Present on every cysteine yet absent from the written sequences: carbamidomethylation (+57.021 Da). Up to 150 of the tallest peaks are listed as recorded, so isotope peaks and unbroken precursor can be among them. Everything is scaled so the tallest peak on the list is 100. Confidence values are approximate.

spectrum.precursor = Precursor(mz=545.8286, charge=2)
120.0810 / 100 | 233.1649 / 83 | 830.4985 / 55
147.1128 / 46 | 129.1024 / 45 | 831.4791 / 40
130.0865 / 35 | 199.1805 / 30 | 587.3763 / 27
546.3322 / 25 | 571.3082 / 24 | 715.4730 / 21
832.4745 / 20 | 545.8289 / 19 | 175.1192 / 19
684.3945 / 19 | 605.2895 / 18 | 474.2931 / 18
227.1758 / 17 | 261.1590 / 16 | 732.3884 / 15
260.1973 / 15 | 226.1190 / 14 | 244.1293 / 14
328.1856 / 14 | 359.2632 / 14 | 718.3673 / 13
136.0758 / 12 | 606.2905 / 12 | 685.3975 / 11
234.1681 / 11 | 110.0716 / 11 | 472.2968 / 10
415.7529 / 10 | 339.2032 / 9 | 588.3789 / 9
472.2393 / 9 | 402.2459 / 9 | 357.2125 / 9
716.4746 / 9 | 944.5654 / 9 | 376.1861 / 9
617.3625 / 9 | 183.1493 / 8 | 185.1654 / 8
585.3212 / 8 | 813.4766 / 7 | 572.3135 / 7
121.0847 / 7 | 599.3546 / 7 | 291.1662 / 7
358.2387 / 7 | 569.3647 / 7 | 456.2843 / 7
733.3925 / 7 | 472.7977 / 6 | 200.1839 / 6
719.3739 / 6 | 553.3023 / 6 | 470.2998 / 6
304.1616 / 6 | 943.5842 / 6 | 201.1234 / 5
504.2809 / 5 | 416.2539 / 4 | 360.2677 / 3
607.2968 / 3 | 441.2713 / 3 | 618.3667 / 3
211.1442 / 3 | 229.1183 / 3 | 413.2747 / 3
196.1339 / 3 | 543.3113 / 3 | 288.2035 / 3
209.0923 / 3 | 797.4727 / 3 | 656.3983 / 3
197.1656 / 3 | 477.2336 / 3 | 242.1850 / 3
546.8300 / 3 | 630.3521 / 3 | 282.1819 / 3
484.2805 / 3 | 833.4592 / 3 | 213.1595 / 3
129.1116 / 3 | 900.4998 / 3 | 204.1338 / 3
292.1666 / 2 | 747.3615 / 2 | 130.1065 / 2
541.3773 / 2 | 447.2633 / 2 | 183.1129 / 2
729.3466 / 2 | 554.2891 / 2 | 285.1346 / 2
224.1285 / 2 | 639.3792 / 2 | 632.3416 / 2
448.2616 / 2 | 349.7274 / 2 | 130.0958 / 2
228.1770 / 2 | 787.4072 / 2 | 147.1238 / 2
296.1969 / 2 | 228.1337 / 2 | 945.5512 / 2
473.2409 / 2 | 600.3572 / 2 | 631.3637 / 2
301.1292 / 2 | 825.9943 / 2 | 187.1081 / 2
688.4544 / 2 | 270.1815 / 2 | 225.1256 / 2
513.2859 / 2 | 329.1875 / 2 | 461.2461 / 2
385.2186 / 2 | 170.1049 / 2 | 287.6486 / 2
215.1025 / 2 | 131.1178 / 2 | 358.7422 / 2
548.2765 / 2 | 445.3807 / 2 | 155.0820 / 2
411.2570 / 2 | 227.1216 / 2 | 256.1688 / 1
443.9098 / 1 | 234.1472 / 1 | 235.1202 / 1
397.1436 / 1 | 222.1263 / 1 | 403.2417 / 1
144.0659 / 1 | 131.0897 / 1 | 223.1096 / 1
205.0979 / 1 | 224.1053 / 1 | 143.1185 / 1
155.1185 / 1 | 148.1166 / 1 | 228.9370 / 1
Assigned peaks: 120.0810 = immonium F, 121.0847 = immonium F 13C, 129.1024 = y1-H2O+, 130.0865 = y1-NH3+, 131.0897 = y1-NH3+ 13C, 147.1128 = y1+, 148.1166 = y1+ 13C, 185.1654 = internal VI-CO, 187.1081 = internal DV-CO, 201.1234 = internal LD-CO, 213.1595 = internal VI, 215.1025 = internal DV, 229.1183 = internal LD, 233.1649 = a2+, 234.1681 = a2+ 13C, 242.1850 = y2-H2O+, 244.1293 = b4-NH3++, 260.1973 = y2+, 261.1590 = b2+, 328.1856 = internal IDV, 329.1875 = internal IDV 13C, 349.7274 = y6-NH3++, 357.2125 = internal LDK, 358.2387 = y6++, 358.7422 = y6++ 13C, 359.2632 = y3+, 360.2677 = y3+ 13C, 376.1861 = b3+, 415.7529 = y7++, 416.2539 = y7++ 13C, 441.2713 = internal IDVI, 456.2843 = y4-H2O+, 470.2998 = internal LDKI, 472.2393 = internal DKID, 472.2968 = y8++, 472.7977 = y8++ 13C, 473.2409 = internal DKID 13C, 474.2931 = y4+, 504.2809 = b4+, 545.8289 = precursor++, 546.3322 = precursor++ 13C, 546.8300 = precursor++ 13C2, 569.3647 = y5-H2O+, 587.3763 = y5+, 588.3789 = y5+ 13C, 599.3546 = b5-H2O+, 600.3572 = b5-H2O+ 13C, 617.3625 = b5+, 618.3667 = b5+ 13C, 715.4730 = y6+, 716.4746 = y6+ 13C, 732.3884 = b6+, 733.3925 = b6+ 13C, 813.4766 = y7-NH3+, 830.4985 = y7+, 943.5842 = y8+
Candidates, best first:
  FLDKIDVIK	99%
Mods: none
Theoretical neutral mass: 1089.6434 Da
Precursor mass error: -0.7 ppm
Share of listed intensity explained: 61%
Organism: Homo sapiens
Residues the ladder does not order: none

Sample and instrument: Origin (species): Homo sapiens. Fragmentation technique: HCD.